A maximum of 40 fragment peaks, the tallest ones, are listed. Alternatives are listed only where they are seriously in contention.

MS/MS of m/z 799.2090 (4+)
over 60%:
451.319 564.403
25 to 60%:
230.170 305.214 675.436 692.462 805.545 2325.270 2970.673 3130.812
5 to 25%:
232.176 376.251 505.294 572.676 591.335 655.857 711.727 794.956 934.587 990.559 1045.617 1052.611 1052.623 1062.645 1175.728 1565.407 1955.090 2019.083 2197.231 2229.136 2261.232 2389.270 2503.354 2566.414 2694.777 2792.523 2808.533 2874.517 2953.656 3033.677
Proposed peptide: [TMTpro]-AQ[Deamidated]K[TMTpro]DEEK[TMTpro]M[Oxidation]EIQEIQLK[TMTpro]
Match probability: 99%
Other candidates: n/a
Mods: a TMTpro tag on the N-terminus, deamidation on Q2, a TMTpro tag on K3, a TMTpro tag on K7, oxidation on M8 and a TMTpro tag on K16
Formula: C115[13C]28H241N25[15N]8O44S
Calculated monoisotopic mass: 3192.8058 Da
Share of listed intensity explained: 63%
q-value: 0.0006
Protein match: Tropomyosin alpha-1 chain (Tpm1, P58771)
Protein positions: 134-149
Organism: Mus musculus
Marked peaks: 305.21 is cleaved tag | 376.25 is b1 | 451.32 is y1 | 505.29 is b2 | 564.40 is y2 | 591.34 is b5++ | 655.86 is b6++ | 675.44 is y3-NH3 | 692.46 is y3 | 794.96 is p-NH3++++ | 805.55 is y4 | 934.59 is y5 | 1045.62 is y6-NH3 | 1052.62 is b4 | 1062.65 is y6 | 1175.73 is y7 | 1955.09 is b9-CH4SO | 2019.08 is b9 | 2325.27 is b12-CH4SO | 2389.27 is b12 | 2566.41 is b14-CH4SO

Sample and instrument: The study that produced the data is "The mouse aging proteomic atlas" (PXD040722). The sample was obtained from Mus musculus. Experimental condition: strain: C57BL/6J; genotype: wild type; mixed in run: ages 6, 15, 24 and 30 months. Digestion enzyme: trypsin. The mass spectrometer was Orbitrap Fusion Lumos.